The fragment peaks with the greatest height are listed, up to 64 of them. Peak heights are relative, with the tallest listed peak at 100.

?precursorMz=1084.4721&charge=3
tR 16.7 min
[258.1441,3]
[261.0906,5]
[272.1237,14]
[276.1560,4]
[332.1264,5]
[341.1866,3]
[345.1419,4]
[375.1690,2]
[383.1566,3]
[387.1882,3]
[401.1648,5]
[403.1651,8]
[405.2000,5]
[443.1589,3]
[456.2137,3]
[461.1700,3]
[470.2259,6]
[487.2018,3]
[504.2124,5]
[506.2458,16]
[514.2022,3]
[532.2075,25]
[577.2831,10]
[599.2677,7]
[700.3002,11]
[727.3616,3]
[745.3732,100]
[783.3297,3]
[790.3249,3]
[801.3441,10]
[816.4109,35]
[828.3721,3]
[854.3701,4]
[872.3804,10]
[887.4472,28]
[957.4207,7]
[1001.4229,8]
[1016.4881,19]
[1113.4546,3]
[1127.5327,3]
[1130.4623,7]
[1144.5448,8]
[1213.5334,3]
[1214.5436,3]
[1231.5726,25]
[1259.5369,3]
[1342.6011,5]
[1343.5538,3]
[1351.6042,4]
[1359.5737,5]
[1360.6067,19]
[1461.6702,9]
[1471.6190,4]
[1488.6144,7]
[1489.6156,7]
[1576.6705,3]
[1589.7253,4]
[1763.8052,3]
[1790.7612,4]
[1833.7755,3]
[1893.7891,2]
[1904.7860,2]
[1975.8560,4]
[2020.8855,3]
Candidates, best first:
* AAEMEPATAEETGAESSGATESQEAAPAATEEK | very high, 99%
Modifications: none | Chemical formula: C130H207N35O60S | Explained intensity: 84% | Backbone bonds with an ion: 23 of 32 | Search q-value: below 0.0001 | Source protein: Lipoprotein (MXAN_4956, Q1D2L1) | Position in protein: 46-78 | Protein's organism: Myxococcus xanthus
Annotation:
mz,ion
745.3732,y7
816.4109,y8
887.4472,y9
1231.5726,y12
532.2075,b5
1016.4881,y10
506.2458,y4
272.1237,b3
700.3002,b7
801.3441,b8
872.3804,b9
577.2831,y5
1461.6702,y14
403.1651,b4
1144.5448,y11
1001.4229,b10
1489.6156,b15 M+1
1488.6144,b15
1130.4623,b11
599.2677,internal PATAEE
470.2259,internal PATAE
332.1264,internal AEM
261.0906,internal EM
405.2000,y3
1359.5737,b14
504.2124,a5
1342.6011,y13-18
1589.7253,y16
276.1560,y2
854.3701,b9-18
1351.6042,y28-18^2
345.1419,internal ESQ
387.1882,y3-18
783.3297,b8-18
1127.5327,y11-17
727.3616,y7-18
2020.8855,y21
1214.5436,y12-17
258.1441,y2-18
461.1700,internal AEME
1763.8052,y18
514.2022,b5-18
375.1690,a4

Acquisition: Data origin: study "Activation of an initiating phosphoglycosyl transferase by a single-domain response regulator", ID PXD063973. The specimen is from Myxococcus xanthus DK 1622. Experimental condition: strain: DK1622 background; material: cells. For digestion, trypsin was used. Measured on Orbitrap Exploris 480 (HCD).